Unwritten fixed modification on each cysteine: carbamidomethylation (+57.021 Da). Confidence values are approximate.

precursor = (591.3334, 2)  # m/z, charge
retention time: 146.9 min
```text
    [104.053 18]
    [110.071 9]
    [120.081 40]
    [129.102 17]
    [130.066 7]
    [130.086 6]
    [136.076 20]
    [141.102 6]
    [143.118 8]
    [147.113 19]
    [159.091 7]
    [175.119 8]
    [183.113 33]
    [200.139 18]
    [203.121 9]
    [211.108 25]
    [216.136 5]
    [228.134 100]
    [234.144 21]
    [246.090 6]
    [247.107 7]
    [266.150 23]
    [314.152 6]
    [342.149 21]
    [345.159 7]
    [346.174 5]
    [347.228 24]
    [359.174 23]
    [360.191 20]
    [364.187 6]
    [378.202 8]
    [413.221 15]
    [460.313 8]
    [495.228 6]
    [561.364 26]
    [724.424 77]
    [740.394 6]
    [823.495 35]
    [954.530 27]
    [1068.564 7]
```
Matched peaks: b2 = 228.134, y6 = 724.424, y7 = 823.495, y8 = 954.530, y5 = 561.364, b2-NH3 = 211.108, y3 = 347.228, b3 = 359.174, b3-NH3 = 342.149, y2 = 234.144, int. YTL-H2O = 360.191, imm. Y = 136.076, y1 = 147.113, imm. M = 104.053, a2 = 200.139, y1-H2O = 129.102, y4 = 460.313, int. YTL = 378.202, y9 = 1068.564, int. NMV = 345.159, int. VYT = 364.187, int. MVYT = 495.228, y1-NH3 = 130.086, int. NM = 246.090, int. VYT-H2O = 346.174, y2-H2O = 216.136
Putative IDs:
1) LNMVYTLLSK (confidence 99%)
Chemical formula: C54H92N12O15S; Share of listed intensity explained: 75%; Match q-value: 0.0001; From protein: glutamate--tRNA ligase (SHCRBa_185_C01_R_10, A0A059Q371); Residues: 436-445; Observed mass: 1180.652 Da; Order not fixed by the main ion series: none

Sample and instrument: Proteins were digested with trypsin. MS/MS acquired on Q Exactive.